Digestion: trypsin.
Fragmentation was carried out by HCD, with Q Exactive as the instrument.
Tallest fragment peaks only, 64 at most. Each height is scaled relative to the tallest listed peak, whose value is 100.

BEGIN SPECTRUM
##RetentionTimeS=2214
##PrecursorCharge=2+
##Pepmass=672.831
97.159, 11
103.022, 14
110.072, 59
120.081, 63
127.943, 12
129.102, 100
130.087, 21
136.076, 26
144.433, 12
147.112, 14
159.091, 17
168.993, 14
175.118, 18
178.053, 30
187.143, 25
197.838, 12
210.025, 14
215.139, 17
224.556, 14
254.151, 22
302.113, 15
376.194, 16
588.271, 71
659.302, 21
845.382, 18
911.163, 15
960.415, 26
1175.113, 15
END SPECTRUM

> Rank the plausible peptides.
#1 ITGIDWAPDSNR | 0.99

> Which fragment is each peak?
588.27 y5 | 960.42 y8 | 187.14 a2 | 254.15 b3-H2O | 659.30 y6 | 175.12 y1 | 845.38 y7 | 215.14 b2 | 159.09 immonium W | 376.19 y3

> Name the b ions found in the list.
b2.

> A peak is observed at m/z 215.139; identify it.
The ion b2 accounts for m/z 215.139: the first 2 residues (IT), charge 1+.